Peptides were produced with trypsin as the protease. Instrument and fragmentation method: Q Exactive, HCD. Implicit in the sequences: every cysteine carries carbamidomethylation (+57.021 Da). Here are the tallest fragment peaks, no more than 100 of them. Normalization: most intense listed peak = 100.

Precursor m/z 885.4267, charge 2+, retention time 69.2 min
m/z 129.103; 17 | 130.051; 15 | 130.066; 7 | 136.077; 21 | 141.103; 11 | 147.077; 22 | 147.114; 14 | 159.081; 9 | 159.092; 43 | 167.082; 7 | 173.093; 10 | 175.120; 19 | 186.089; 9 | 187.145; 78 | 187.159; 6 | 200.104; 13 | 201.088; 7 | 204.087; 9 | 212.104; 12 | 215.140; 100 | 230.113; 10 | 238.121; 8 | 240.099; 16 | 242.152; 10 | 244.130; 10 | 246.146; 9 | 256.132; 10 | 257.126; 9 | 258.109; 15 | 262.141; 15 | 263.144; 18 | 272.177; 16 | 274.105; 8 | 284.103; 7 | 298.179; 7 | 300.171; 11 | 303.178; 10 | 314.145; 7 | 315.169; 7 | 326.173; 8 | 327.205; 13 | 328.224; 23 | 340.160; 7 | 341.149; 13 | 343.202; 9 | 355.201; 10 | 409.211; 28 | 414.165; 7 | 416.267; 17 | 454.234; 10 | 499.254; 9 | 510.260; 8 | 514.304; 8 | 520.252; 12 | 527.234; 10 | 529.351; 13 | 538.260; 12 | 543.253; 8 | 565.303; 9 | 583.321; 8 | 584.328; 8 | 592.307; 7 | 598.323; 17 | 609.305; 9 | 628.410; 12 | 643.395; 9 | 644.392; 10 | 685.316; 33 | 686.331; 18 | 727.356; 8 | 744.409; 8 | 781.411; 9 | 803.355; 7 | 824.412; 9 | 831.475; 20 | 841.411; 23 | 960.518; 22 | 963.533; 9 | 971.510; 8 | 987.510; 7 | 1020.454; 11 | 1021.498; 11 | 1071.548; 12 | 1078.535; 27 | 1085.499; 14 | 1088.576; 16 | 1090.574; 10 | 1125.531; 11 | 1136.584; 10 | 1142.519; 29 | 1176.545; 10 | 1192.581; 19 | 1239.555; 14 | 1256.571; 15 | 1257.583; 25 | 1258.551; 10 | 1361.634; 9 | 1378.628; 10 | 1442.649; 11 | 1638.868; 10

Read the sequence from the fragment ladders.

The neutral mass of the precursor (m/z 885.4267, 2+) is 1768.839 Da.

y-ion ladder, read starting at the C-terminus, from H2O plus a proton (19.018):
y1 147.114: +128.096 = K
y2 262.141: +115.027 = D
y3 409.211: +147.070 = F
y4 538.260: +129.049 = E
y5 685.316: +147.056 = F
y ion 841.411: +156.095 = tentatively R, or G + V, order unknown
y ion 1085.499: +244.088 = tentatively D + E, or M(+15.99) + P, order unknown
y ion 1142.519: +57.020 = G
y ion 1256.571: +114.052 = N
y ion 1442.649: +186.078 = W
Last y -> MH+ (whole peptide): 327.20 = residues left unassigned

Here is the b series, read from the N-terminus and starting from a proton (1.007):
b2 215.140: +214.133 = tentatively L/I + T, order unknown
b3 328.224: +113.084 = L/I
b4 514.304: +186.080 = W

What the steps support is <gap 214.133>LWNG<gap 244.088><gap 156.095>FEFDK; they leave the rest open. L = Leu or Ile.

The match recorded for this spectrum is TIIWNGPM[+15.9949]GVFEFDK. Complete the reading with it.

TI accounts for the 214.133 gap (calc. 214.132).
PM[+15.9949] accounts for the 244.088 gap (calc. 244.088).
GV accounts for the 156.095 gap (calc. 156.090).
The whole peptide comes to 1768.849 Da, against 1768.839 measured.

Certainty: fairly confident
Ions assigned:
- 147.11: y1
- 262.14: y2
- 409.21: y3
- 538.26: y4
- 685.32: y5
- 841.41: y7
- 1085.50: y9
- 543.25: y9^2
- 1142.52: y10
- 1256.57: y11
- 1442.65: y12
- 215.14: b2
- 328.22: b3
- 514.30: b4
- 129.10: y1-18
- 244.13: y2-18
- 1021.50: y9-64
- 1239.56: y11-17
- 187.15: a2
- 159.09: immonium W